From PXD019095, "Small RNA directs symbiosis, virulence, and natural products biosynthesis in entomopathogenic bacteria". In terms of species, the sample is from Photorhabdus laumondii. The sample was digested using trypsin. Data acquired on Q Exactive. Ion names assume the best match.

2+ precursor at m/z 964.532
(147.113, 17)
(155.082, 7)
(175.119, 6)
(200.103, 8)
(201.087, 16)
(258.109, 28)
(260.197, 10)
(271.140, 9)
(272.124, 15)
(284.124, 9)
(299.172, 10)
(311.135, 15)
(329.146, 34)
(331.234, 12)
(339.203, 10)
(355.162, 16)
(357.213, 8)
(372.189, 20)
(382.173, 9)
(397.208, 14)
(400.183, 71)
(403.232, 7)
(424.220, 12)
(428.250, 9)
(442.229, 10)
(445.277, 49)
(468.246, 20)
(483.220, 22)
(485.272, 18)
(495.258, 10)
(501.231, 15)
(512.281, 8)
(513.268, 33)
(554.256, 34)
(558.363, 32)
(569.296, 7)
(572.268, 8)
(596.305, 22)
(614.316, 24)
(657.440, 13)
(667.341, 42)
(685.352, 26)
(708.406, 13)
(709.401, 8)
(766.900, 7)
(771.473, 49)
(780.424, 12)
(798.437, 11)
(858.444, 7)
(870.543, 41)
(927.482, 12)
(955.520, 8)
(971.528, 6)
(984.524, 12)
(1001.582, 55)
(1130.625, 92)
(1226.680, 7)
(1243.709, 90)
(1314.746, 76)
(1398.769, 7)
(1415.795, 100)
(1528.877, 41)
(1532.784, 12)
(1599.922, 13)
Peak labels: 147.11 (y1) | 260.20 (y2) | 331.23 (y3) | 445.28 (y4) | 558.36 (y5) | 771.47 (y7) | 870.54 (y8) | 1001.58 (y9) | 1130.63 (y10) | 1243.71 (y11) | 1314.75 (y12) | 1415.80 (y13) | 708.41 (y13^2+) | 1528.88 (y14) | 1599.92 (y15) | 258.11 (b3) | 329.15 (b4) | 400.18 (b5) | 513.27 (b6) | 614.32 (b7) | 685.35 (b8) | 798.44 (b9) | 927.48 (b10) | 428.25 (y4-NH3) | 1226.68 (y11-NH3) | 1398.77 (y13-NH3) | 311.14 (b4-H2O) | 382.17 (b5-H2O) | 495.26 (b6-H2O) | 596.31 (b7-H2O) | 667.34 (b8-H2O) | 780.42 (b9-H2O) | 372.19 (a5) | 485.27 (a6) | 955.52 (p-H2O^2+) | 201.09 (AE internal) | 272.12 (AEA internal) | 299.17 (INA internal) | 357.21 (AALT internal)
Best candidate: GAEAALTALEMVNVINAIK, probability 0.99
Mods: none
Formula: C84H146N22O27S
Calculated mass: 1927.0448 Da
Matched intensity: 80%
Backbone bonds with an ion: 15 of 18
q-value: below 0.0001
Protein match: 6,7-dimethyl-8-ribityllumazine synthase (ribH, Q7N0I9)
Position in protein: 137-155
Organism: Photorhabdus laumondii